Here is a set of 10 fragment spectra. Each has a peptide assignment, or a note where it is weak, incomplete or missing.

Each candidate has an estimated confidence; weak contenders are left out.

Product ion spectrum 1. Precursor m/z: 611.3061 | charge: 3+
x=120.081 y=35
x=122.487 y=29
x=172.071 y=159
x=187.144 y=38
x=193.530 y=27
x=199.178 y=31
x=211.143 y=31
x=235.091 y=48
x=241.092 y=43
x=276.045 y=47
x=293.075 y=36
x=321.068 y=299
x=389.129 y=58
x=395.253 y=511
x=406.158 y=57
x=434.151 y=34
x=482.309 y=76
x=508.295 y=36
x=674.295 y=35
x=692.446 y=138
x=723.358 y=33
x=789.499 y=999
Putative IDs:
  GNLQLLQNC(+45.99)LAVLNGDT: 0.60
Fragment ions: {"b2": 172.07, "y2": 235.09, "y4-NH3": 389.13, "y4": 406.16, "b5-H2O": 508.30}

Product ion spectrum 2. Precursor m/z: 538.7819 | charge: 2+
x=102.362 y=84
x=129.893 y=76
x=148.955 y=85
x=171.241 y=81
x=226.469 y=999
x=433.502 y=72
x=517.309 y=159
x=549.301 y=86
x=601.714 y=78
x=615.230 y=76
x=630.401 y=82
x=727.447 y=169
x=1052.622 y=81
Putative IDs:
  LSC(+45.99)PITALGR: 0.90
Mods: methylthio (MMTS) blocking on C3; Species: Homo sapiens; Order taken from the database: L1-C3, T6-R10
Fragment ions: {"y5": 517.31, "y6": 630.40, "y7": 727.45}

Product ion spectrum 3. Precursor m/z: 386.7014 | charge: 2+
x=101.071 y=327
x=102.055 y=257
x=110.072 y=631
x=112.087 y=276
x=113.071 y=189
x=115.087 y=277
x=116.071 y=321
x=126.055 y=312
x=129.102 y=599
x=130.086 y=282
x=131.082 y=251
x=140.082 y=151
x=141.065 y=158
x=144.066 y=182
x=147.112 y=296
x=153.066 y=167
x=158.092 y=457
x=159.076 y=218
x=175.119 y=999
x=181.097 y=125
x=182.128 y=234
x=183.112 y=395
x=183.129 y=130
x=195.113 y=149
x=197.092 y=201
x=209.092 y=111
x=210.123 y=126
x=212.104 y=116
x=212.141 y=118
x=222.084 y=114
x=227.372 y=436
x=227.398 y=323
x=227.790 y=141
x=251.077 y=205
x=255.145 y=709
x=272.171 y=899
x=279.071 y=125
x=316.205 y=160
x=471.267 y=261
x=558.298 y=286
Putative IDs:
  (+42.01)-TASAQPR: 0.99
Mods: acetylation on the N-terminus; Species: Homo sapiens; Order taken from the database: A4-Q5
Fragment ions: {"Q immonium": 101.07, "R-NH3 immonium": 112.09, "a1": 116.07, "b1": 144.07, "y1-NH3": 158.09, "y1": 175.12, "b2-H2O": 197.09, "y2-NH3": 255.15, "y2": 272.17, "y4": 471.27, "y5": 558.30}

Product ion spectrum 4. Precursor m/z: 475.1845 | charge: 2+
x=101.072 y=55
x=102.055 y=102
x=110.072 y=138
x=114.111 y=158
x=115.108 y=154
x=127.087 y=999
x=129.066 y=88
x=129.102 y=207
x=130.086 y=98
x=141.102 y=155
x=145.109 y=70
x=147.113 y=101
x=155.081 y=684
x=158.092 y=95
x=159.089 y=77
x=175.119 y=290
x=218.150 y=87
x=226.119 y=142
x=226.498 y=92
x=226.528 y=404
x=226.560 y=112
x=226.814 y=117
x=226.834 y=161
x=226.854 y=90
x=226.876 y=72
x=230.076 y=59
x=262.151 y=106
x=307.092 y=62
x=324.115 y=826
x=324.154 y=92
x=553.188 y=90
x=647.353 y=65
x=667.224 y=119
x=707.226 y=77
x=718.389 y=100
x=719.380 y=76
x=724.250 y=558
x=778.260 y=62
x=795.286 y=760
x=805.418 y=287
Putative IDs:
  GPAGNNDC(+45.99)R: 0.99
Mods: methylthio (MMTS) blocking on C8; Species: Homo sapiens; Order taken from the database: G1-P2, N6-D7
Fragment ions: {"internal AG-CO": 101.07, "a2": 127.09, "internal AG": 129.07, "b2": 155.08, "y1-NH3": 158.09, "y1": 175.12, "b3": 226.12, "internal ND": 230.08, "y2-NH3": 307.09, "y2": 324.12, "y4": 553.19, "y5": 667.22, "y6-NH3": 707.23, "y6": 724.25, "y7-NH3": 778.26, "y7": 795.29}

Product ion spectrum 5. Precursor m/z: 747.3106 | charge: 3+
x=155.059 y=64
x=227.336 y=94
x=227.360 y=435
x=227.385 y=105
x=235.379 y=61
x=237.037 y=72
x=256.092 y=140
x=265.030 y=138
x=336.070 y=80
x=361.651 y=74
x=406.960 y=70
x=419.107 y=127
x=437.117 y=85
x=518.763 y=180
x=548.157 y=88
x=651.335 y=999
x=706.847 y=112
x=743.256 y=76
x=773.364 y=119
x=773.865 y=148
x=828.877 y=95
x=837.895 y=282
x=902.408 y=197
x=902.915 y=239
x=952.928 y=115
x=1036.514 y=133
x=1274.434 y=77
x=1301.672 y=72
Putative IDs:
  DC(+45.99)ATEEDEPPAPELHQDAAR: 0.90
Mods: methylthio (MMTS) blocking on C2; Species: Homo sapiens; Order taken from the database: D1-C2, D7-E8, P9-A11, P12-R20
Fragment ions: {"a2": 237.04, "b2": 265.03, "b3": 336.07, "b4-H2O": 419.11, "b4": 437.12, "y9²⁺": 518.76, "b5-H2O": 548.16, "y12²⁺": 651.34, "y13-H2O²⁺": 706.85, "y14²⁺": 773.36, "y14²⁺ M+1": 773.87, "y15-H2O²⁺": 828.88, "y15²⁺": 837.90, "y16²⁺": 902.41, "y16²⁺ M+1": 902.92, "y17²⁺": 952.93, "y9": 1036.51, "y12": 1301.67}

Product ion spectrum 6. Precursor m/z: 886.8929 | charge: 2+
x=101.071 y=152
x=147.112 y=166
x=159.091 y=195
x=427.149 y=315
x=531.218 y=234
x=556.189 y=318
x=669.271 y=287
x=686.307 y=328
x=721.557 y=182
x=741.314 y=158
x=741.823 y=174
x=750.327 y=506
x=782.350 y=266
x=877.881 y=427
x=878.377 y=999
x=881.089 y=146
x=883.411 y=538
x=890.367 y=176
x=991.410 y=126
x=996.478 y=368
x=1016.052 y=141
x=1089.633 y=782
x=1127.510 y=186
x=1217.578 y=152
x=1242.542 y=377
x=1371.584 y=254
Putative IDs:
  WSQEDMLTLLEC(+45.99)MK: 0.99
Mods: methylthio (MMTS) blocking on C12; Species: Homo sapiens; Order taken from the database: W1-S2, C12-M13
Fragment ions: {"Q immonium": 101.07, "y1": 147.11, "W immonium": 159.09, "y3": 427.15, "b4": 531.22, "y4": 556.19, "y5": 669.27, "y11²⁺": 686.31, "y12-H2O²⁺": 741.31, "y12-NH3²⁺": 741.82, "y12²⁺": 750.33, "y6": 782.35, "precursor-H2O²⁺": 877.88, "precursor-NH3²⁺": 878.38, "y7": 883.41, "b7": 890.37, "b8": 991.41, "y8": 996.48, "y9": 1127.51, "b10": 1217.58, "y10": 1242.54, "y11": 1371.58}

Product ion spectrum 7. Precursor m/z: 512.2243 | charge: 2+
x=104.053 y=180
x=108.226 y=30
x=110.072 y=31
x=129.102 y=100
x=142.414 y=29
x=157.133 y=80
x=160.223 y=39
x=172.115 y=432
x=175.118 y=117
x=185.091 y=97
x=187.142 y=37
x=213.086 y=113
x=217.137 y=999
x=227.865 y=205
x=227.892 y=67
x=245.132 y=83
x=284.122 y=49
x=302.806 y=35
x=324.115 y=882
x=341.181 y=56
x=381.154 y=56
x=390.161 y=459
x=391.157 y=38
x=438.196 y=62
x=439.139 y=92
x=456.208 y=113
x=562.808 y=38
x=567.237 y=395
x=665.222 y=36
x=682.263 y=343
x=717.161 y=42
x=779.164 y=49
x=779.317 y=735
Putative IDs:
  MLPDKDC(+45.99)R: 0.99
Mods: methylthio (MMTS) blocking on C7; Species: Homo sapiens; Order taken from the database: M1-L2
Fragment ions: {"M immonium": 104.05, "y1": 175.12, "internal PD-CO": 185.09, "internal PD": 213.09, "a2": 217.14, "b2": 245.13, "y4²⁺": 284.12, "y2": 324.12, "internal PDK": 341.18, "y6-H2O²⁺": 381.15, "y6²⁺": 390.16, "y3": 439.14, "internal PDKD": 456.21, "y4": 567.24, "y5": 682.26, "y6": 779.32}

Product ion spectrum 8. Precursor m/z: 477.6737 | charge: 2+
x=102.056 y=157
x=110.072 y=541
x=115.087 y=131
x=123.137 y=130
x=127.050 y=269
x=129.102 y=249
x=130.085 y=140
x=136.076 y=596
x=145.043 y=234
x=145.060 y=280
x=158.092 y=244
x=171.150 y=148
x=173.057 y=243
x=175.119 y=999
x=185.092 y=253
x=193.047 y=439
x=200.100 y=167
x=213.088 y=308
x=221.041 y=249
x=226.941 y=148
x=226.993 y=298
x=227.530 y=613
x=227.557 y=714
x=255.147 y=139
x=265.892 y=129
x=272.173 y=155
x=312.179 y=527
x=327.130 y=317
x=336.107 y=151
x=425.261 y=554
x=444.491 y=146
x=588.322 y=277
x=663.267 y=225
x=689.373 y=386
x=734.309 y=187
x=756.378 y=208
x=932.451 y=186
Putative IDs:
  C(+45.99)AAC(+45.99)QNPR: 0.98
Mods: methylthio (MMTS) blocking on C1 and methylthio (MMTS) blocking on C4; Species: Homo sapiens; Order taken from the database: C1-A2, C4-N6
Fragment ions: {"y1-NH3": 158.09, "y1": 175.12, "a2": 193.05, "b2": 221.04, "y2-NH3": 255.15, "y2": 272.17, "y5": 663.27, "y6": 734.31}

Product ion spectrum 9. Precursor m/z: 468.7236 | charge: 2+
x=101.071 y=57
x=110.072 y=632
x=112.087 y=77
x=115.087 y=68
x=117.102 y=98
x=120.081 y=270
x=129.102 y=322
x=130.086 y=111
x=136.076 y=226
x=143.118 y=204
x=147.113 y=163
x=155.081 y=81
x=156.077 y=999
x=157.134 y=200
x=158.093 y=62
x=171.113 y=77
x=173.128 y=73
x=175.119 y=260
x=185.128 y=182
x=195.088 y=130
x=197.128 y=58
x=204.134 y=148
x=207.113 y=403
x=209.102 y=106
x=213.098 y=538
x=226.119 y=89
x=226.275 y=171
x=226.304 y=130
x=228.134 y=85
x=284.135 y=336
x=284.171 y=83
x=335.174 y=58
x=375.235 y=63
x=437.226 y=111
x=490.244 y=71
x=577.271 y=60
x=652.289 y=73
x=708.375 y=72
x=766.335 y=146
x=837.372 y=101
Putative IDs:
  VANC(+45.99)QTVR: 0.90
Mods: methylthio (MMTS) blocking on C4; Species: Homo sapiens; Order taken from the database: C4-Q5, T6-V7
Fragment ions: {"Q immonium": 101.07, "R-NH3 immonium": 112.09, "a2": 143.12, "y1-NH3": 158.09, "b2": 171.11, "y1": 175.12, "y3": 375.24, "y5": 652.29, "y6": 766.34, "y7": 837.37}

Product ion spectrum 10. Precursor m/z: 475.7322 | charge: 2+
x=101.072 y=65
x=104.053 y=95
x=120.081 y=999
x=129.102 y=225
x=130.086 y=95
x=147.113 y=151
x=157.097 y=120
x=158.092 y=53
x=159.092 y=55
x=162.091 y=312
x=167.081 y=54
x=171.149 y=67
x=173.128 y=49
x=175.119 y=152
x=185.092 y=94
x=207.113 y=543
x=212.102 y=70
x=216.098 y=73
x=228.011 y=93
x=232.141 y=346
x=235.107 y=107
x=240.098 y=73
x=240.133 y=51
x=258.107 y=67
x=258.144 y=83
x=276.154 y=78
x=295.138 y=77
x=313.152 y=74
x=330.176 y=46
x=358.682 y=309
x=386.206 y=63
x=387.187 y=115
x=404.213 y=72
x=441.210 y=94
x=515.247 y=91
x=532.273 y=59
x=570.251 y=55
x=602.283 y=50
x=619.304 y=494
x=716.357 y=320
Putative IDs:
  FSPSQQEK: 0.99
Mods: none; Species: Homo sapiens; Order taken from the database: F1-S2
Fragment ions: {"Q immonium": 101.07, "F immonium": 120.08, "y1-H2O": 129.10, "y1-NH3": 130.09, "y1": 147.11, "internal SP-CO": 157.10, "internal SP-H2O": 167.08, "internal SP": 185.09, "a2": 207.11, "internal SQ": 216.10, "b2": 235.11, "internal QE-H2O": 240.10, "internal QE": 258.11, "y2-H2O": 258.14, "y2": 276.15, "internal PSQ-H2O": 295.14, "internal PSQ": 313.15, "y6²⁺": 358.68, "y3-H2O": 386.21, "y3-NH3": 387.19, "y3": 404.21, "internal PSQQ": 441.21, "y4-NH3": 515.25, "y4": 532.27, "internal PSQQE": 570.25, "y5-NH3": 602.28, "y5": 619.30, "y6": 716.36}

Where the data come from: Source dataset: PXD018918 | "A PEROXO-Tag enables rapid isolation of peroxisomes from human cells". Sample: Homo sapiens. The study introduces a peroxisome-targeted 3XHA epitope tag (PEROXO-Tag) and an anti-HA immunoprecipitation workflow for rapid isolation of peroxisomes from HEK293T cells, characterised by proteomics. enzyme=trypsin. Tandem mass spectra were obtained on Q Exactive HF-X.